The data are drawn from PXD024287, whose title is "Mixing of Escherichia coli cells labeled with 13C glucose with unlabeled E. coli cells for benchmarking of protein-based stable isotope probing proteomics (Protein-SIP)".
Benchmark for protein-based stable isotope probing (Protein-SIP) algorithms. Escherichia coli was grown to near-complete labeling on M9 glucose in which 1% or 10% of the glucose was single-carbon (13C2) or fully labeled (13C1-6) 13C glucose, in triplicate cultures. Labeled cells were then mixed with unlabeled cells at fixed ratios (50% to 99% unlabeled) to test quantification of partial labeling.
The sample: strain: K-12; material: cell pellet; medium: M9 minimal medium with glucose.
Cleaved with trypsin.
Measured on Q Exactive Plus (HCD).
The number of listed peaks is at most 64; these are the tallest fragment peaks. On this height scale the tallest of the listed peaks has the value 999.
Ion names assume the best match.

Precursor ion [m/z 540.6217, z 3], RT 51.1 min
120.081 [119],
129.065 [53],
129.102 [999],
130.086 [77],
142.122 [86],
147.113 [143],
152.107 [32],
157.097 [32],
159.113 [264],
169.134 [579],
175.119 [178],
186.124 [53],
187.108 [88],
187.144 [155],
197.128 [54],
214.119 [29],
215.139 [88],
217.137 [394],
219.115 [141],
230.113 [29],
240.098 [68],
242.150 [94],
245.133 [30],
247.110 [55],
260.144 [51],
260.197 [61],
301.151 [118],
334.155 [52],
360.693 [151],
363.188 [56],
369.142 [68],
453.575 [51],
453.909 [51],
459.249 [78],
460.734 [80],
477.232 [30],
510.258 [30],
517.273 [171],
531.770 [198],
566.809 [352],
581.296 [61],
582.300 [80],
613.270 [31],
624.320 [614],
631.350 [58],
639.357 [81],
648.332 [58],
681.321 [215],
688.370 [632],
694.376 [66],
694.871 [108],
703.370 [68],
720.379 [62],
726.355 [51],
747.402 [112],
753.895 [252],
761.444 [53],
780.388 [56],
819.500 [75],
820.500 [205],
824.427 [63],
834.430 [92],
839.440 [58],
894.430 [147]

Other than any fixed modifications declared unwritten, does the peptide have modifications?
The answer is no.

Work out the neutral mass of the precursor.
The m/z less the proton mass (1.00728), all multiplied by 3, is 1618.843 Da.

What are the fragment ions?
175.119: y1, 217.137: a2, 245.133: b2, 360.693: y5++, 459.249: y11+++, 460.734: y7++, 517.273: y8++, 566.809: y9++, 624.320: y10++, 688.370: y11++, 720.379: y5, 753.895: y12++

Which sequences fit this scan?
LMKDVIAEPYRER
Probability: 0.99
Apparently also in the isolation window: QQEIAFTDK (2+), giving 147.113: y1, 363.188: y3, 510.258: y4, 581.296: y5, 694.376: y6